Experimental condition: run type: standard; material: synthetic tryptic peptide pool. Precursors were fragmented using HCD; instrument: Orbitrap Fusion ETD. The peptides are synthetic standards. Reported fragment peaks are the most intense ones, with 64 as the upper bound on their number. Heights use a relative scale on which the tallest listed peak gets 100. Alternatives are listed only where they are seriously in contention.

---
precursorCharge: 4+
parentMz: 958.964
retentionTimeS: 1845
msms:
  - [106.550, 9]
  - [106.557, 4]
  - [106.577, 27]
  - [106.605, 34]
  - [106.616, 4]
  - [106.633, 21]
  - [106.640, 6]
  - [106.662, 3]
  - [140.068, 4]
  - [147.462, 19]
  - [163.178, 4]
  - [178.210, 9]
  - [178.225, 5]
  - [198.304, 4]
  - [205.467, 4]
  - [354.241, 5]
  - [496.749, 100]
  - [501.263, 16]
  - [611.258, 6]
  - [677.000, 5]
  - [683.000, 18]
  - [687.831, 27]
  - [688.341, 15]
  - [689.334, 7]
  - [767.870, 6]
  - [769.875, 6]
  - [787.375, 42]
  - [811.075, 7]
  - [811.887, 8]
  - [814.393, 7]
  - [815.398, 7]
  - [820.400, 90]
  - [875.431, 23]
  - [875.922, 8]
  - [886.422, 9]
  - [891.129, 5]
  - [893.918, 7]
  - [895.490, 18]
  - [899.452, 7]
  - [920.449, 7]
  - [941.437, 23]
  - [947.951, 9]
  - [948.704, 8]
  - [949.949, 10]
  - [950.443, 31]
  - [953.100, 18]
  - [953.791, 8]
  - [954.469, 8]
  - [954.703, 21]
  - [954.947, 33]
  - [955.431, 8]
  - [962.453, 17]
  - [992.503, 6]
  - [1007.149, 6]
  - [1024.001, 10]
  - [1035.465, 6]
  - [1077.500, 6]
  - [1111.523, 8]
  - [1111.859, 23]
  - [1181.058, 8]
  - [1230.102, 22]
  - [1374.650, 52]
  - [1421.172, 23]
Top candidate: GRESPRPPDPATDSASKPAEPTDVPTVDFGGAEPQEK, 90%
Chemical formula: C163H254N46O61 | Calculated mass: 3831.8188 Da | Matched intensity: 66% | Bond coverage: 11 of 36 | Observed mass: 3831.827 Da | Order taken from the database: G1-D9, P10-A15, S16-K17, P18-E20, P21-D23, P25-T26, G30-E33, P34-K37
Annotated peaks: b9^2 at 496.749 | y4 at 501.263 | int. PAEPTD at 611.258 | b20^3 at 683.000 | y13^2 at 687.831 | y13^2 13C at 688.341 | b15^2 at 767.870 | b23^3 at 787.375 | y8 at 815.398 | b24^3 at 820.400 | b17^2 at 875.431 | b17^2 13C at 875.922 | b26^3 at 886.422 | y17^2 at 893.918 | y18-NH3^2 at 949.949 | b19-H2O^2 at 950.443 | precursor-H2O^4 at 954.469 | precursor-NH3^4 at 954.703 | precursor-NH3^4 13C at 954.947 | y9 at 962.453 | b9 at 992.503 | b20^2 at 1024.001 | y10 at 1077.500 | b33^3 at 1111.523 | b33^3 13C at 1111.859 | b24^2 at 1230.102 | y13 at 1374.650 | y28^2 at 1421.172